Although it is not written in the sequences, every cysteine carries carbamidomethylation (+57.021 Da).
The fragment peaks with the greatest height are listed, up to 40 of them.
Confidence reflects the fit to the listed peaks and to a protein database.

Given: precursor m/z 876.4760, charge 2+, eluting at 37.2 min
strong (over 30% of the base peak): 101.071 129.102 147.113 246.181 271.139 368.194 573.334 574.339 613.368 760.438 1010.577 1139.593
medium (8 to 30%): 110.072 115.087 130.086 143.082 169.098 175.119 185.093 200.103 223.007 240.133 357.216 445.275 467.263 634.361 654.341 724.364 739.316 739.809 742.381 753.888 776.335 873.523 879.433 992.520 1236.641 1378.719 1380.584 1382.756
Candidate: AAQVDKEHLFPAAQVK
Confidence: 0.99
Mods: none
Formula: C79H126N22O23
Calculated mass: 1750.9366 Da
Error: +0.5 ppm
Cleavages seen: 13 of 15
Protein: Short-chain specific acyl-CoA dehydrogenase, mitochondrial (ACADS, P16219)
Residues: 57-72
Taxon: Homo sapiens
Observed mass: 1750.937 Da
Order not fixed by the main ion series: K6-E7
Marked peaks: immonium Q at 101.071 | immonium H at 110.072 | a2 at 115.087 | y1-H2O at 129.102 | y1-NH3 at 130.086 | b2 at 143.082 | y1 at 147.113 | int PA at 169.098 | int AQ at 200.103 | int PAA at 240.133 | y2 at 246.181 | b3 at 271.139 | y3-NH3 at 357.216 | int PAAQ at 368.194 | y4 at 445.275 | int PAAQV at 467.263 | y6 at 613.368 | y11++ at 634.361 | b12++ at 654.341 | b7-H2O at 724.364 | b7 at 742.381 | b14++ at 753.888 | y7 at 760.438 | y8 at 873.523 | b8 at 879.433 | b9 at 992.520 | y9 at 1010.577 | b10 at 1139.593 | b11 at 1236.641 | b13 at 1378.719 | y12 at 1382.756

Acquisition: Organism of origin: Homo sapiens. Sample conditions: material: liver tissue; method: LC-MS/MS, Q Exactive HF. The method of fragmentation was HCD.